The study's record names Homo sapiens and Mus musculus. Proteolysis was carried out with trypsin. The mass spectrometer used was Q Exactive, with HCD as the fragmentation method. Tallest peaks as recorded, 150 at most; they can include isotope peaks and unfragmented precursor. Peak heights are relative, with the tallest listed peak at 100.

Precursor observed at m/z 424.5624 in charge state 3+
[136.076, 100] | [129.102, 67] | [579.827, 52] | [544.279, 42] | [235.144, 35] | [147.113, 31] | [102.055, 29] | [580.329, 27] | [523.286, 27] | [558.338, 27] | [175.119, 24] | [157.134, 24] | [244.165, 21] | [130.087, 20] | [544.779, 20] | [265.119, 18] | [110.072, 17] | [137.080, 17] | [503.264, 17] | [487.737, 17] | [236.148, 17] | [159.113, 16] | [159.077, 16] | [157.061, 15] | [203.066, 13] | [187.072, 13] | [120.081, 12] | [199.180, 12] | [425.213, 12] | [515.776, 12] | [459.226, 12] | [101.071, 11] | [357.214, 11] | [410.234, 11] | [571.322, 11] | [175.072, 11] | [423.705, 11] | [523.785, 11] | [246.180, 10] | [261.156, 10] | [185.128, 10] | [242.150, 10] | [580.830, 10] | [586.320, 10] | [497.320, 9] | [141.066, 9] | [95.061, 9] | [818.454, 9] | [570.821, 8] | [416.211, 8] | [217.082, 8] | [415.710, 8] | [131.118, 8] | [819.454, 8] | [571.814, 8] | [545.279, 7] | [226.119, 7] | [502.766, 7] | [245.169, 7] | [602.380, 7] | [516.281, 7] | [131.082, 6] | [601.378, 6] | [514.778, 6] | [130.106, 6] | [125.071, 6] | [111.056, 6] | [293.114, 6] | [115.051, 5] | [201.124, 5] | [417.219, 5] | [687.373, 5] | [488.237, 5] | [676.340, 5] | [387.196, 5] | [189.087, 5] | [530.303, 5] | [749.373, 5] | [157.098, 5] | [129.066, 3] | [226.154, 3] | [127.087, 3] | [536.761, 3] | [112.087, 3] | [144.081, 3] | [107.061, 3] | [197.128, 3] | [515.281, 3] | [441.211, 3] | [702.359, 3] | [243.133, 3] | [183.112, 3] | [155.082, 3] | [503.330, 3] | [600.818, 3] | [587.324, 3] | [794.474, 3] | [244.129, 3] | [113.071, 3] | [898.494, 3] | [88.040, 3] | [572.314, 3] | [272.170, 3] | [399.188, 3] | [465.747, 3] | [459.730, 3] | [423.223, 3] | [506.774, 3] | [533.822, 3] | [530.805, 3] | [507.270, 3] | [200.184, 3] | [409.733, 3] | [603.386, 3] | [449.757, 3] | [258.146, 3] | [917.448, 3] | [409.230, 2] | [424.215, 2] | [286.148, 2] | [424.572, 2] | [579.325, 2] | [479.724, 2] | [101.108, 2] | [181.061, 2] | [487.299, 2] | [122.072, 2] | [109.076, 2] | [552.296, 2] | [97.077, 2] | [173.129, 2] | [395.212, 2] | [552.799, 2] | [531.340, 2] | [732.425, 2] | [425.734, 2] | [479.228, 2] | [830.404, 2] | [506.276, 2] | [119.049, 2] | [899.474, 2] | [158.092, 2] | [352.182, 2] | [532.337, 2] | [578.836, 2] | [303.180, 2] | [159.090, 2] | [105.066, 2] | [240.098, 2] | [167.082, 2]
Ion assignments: y1+ = 175.12, y9++ = 459.23, imm Q = 101.07, b2+ = 242.15, y8++ iso1 = 416.21, y8++ = 415.71, y6+ = 676.34, y7++ = 387.20, imm R-NH3 = 112.09, imm D = 88.04, y9++ iso1 = 459.73, y9+ = 917.45, y5-H2O++ = 286.15, imm K = 101.11, y8+ = 830.40, y1-NH3+ = 158.09
Peptide: LQLSGPSDGNKR 90%
PTMs: none
Elemental formula: C52H90N18O19
Calculated mass: 1270.6630 Da
Mass error: +1.9 ppm
Share of listed intensity explained: 8%
Backbone bonds with an ion: 6 of 11
Protein's organism: Homo sapiens
Measured neutral mass: 1270.665 Da
Order not fixed by the main ion series: L1-Q2, S7-K11